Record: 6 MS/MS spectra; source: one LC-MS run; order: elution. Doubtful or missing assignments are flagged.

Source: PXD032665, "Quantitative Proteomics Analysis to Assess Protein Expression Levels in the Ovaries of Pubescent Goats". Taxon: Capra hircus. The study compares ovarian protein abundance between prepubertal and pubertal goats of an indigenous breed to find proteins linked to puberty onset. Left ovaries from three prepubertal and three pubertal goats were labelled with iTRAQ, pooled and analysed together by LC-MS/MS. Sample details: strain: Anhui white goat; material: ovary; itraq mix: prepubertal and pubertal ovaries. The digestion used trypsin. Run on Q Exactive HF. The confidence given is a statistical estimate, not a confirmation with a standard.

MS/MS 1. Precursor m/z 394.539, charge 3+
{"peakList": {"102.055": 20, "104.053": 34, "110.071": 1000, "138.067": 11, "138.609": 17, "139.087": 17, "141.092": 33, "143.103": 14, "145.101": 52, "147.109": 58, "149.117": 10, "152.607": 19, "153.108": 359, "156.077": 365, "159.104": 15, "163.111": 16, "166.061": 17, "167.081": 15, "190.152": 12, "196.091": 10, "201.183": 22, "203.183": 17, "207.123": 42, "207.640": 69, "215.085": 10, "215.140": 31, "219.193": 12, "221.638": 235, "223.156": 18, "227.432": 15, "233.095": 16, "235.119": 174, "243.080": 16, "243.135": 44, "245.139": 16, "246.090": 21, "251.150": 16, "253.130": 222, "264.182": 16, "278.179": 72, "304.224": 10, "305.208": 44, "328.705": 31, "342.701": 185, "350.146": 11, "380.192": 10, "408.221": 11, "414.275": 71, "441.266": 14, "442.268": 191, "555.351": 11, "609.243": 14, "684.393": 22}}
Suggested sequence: none found

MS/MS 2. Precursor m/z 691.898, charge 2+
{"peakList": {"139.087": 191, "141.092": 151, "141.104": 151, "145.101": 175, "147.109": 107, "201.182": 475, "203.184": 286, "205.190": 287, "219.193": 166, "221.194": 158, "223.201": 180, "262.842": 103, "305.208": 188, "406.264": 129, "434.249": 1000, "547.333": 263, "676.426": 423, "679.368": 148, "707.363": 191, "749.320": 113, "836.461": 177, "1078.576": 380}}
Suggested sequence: no peptide assigned

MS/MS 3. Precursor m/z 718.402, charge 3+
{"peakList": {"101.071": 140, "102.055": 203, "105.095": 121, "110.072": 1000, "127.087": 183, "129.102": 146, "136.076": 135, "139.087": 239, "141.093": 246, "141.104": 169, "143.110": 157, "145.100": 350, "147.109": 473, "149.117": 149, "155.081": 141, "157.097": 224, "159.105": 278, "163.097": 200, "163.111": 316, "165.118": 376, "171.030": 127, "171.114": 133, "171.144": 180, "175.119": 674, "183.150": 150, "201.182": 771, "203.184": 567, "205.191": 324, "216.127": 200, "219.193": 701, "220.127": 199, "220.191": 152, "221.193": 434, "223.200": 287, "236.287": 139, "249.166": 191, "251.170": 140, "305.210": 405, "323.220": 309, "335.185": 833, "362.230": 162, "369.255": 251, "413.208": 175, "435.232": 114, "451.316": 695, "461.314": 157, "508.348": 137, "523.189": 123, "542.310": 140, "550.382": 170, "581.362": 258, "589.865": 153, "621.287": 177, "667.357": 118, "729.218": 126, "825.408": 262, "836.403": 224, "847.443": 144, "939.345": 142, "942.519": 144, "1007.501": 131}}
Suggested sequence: no peptide assigned

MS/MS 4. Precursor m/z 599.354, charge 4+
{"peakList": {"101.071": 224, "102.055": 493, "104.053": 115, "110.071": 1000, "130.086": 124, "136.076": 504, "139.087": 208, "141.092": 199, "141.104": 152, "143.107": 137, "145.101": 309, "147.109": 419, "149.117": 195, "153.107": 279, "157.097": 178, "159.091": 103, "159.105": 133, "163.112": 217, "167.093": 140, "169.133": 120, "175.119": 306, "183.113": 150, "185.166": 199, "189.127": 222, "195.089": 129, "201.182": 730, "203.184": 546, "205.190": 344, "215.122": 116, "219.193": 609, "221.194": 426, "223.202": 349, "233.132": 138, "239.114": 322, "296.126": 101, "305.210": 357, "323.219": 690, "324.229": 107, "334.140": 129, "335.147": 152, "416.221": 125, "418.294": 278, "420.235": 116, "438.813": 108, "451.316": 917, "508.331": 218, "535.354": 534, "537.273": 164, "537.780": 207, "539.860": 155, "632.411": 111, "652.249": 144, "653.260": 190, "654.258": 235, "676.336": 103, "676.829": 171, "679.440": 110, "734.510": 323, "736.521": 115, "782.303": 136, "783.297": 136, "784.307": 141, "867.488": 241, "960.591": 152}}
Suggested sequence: unknown

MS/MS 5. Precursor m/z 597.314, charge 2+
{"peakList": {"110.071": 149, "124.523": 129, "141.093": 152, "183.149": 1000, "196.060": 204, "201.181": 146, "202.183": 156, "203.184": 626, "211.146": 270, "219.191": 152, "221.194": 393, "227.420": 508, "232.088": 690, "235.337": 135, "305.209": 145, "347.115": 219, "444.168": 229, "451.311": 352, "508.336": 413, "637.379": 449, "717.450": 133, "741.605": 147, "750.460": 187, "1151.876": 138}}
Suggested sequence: no confident match

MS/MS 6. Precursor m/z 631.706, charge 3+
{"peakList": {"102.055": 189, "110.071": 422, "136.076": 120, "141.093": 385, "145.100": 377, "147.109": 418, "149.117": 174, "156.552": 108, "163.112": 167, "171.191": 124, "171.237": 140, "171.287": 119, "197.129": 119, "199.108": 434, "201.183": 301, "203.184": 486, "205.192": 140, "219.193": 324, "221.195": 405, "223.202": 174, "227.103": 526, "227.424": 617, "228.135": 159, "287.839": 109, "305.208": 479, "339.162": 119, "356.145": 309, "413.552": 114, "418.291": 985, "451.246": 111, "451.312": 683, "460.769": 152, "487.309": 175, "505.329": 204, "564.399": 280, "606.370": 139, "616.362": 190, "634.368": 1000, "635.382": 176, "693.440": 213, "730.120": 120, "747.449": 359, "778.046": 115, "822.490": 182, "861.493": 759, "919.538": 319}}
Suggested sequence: (itraq8)-ISELNLPEELK(itraq8)
Estimated probability: 99%
Also possible: n/a
Peak identities:
451.312 y1+
564.399 y2+
693.440 y3+
822.490 y4+
919.538 y5+
418.291 b1+
505.329 b2+
634.368 b3+
747.449 b4+
861.493 b5+
487.309 b2-H2O+
616.362 b3-H2O+
606.370 a3+
199.108 int(PE-CO)
227.103 int(PE)
356.145 int(PEE)
102.055 immonium E
305.208 cleaved tag